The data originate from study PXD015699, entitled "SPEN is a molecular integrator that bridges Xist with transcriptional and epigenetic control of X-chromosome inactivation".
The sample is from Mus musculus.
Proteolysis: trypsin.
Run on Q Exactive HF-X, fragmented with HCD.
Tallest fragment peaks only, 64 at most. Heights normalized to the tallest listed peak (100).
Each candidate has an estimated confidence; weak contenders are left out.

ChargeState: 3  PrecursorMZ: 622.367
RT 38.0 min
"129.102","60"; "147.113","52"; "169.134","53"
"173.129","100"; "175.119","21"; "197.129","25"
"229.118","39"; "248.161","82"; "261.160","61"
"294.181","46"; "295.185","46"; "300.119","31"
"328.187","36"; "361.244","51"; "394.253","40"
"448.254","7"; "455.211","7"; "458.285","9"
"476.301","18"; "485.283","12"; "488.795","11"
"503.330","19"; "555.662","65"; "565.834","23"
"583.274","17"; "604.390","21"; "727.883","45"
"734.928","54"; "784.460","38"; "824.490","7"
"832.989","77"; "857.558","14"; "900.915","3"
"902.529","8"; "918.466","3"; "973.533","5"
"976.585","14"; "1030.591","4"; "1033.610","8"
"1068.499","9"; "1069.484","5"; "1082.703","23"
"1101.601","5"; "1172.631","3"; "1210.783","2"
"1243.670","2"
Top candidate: SLPVEEQPKQIIVTRK
Certainty: high, 99%
Modified residues: none; Molecular formula: C83H145N23O25; Theoretical neutral mass: 1864.0782 Da; Intensity explained: 41%; Bond coverage: 7 of 15; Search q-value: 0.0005; Protein's organism: Mus musculus; Observed mass: 1864.079 Da
Fragment matches: 129.10 (y1-H2O), 147.11 (y1), 173.13 (a2), 455.21 (int. PVEE), 503.33 (y4), 555.66 (y14^3+), 583.27 (int. PVEEQ), 734.93 (y12^2+), 784.46 (y13^2+), 832.99 (y14^2+), 857.56 (y7), 1082.70 (y9)